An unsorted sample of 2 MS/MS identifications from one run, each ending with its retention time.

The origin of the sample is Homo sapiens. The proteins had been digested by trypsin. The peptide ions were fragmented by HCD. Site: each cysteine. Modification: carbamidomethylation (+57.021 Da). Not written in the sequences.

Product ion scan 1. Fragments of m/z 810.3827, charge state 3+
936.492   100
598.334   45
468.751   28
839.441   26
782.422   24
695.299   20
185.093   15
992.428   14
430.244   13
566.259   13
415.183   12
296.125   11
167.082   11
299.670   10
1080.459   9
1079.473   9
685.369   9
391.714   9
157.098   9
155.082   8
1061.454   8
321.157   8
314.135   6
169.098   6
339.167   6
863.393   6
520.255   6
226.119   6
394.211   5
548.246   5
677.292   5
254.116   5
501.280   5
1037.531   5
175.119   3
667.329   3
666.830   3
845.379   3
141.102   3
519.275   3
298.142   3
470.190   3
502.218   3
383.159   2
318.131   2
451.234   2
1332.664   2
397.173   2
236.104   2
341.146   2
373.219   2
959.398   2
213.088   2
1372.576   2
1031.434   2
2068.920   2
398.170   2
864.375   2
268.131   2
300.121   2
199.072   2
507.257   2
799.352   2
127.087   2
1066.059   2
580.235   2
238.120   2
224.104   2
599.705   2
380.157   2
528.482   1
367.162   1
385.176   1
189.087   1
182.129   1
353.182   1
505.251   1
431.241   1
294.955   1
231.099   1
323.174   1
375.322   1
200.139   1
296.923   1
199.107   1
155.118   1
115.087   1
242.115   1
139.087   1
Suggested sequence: PAGPAGDEPAESPSETPGPSPAGPTR, 0.99
Fragment matches:
mz,ion
127.087,internal GP-CO
141.102,a2
155.082,internal GP
157.098,internal SP-CO
167.082,internal SP-H2O
169.098,b2
175.119,y1
185.093,internal SP
199.107,internal TP
213.088,internal ET-H2O
224.104,internal GPS-H2O
226.119,b3
231.099,internal ET
242.115,internal GPS
296.125,internal ESP-H2O
298.142,internal EPA
299.670,y6 2+
300.121,internal SET-H2O
314.135,internal ESP
318.131,internal SET
323.174,b4
339.167,internal PGPS
341.146,internal PAGD
353.182,internal TPGP
373.219,y3
385.176,internal PAES
391.714,y8 2+
394.211,b5
415.183,internal PSET
430.244,y4
451.234,b6
468.751,y10 2+
470.190,internal PAGDE
501.280,y5
507.257,internal PGPSPA
519.275,y11 2+
548.246,b7-H2O
566.259,b7
598.334,y6
666.830,y14-H2O 2+
667.329,y14-NH3 2+
677.292,b8-H2O
685.369,y7
695.299,b8
782.422,y8
839.441,y9
845.379,b10-H2O
863.393,b10
936.492,y10
992.428,b11
1037.531,y11
1061.454,b12-H2O
1079.473,b12
1332.664,y14-H2O
Elution time: 58.9 minutes

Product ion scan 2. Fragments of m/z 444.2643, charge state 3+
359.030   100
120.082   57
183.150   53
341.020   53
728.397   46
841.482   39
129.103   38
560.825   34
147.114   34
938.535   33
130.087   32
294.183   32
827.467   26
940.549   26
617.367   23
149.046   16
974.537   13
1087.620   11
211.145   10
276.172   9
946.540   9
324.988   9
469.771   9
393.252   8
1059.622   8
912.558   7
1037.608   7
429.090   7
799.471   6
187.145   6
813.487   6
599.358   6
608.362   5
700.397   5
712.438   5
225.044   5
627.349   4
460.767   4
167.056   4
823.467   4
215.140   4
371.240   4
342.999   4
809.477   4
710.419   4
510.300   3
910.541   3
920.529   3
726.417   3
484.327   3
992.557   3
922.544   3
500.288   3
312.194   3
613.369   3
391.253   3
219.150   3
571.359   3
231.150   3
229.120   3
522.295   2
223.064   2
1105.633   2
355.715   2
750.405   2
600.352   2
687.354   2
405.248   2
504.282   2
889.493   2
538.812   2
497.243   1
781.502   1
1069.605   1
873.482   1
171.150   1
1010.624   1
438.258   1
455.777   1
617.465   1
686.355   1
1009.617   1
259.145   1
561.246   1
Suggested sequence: PLTLREVEVFK, 0.99
Fragment matches:
mz,ion
120.082,Imm-F
129.103,y1-H2O
130.087,y1-NH3
147.114,y1
183.150,a2
187.145,internal LT-CO
211.145,b2
215.140,internal LT
229.120,internal EV
276.172,y2-H2O
294.183,y2
312.194,b3
355.715,b6 2+
371.240,internal TLR
393.252,y3
405.248,b7 2+
438.258,parent-H2O 3+
460.767,b8-H2O 2+
469.771,b8 2+
484.327,internal LTLR
500.288,internal TLRE
504.282,y4-H2O
510.300,y8 2+
522.295,y4
560.825,y9 2+
608.362,y10-H2O 2+
617.367,y10 2+
710.419,b6
750.405,y6
910.541,a8
920.529,b8-H2O
938.535,b8
1037.608,b9
Elution time: 46.1 minutes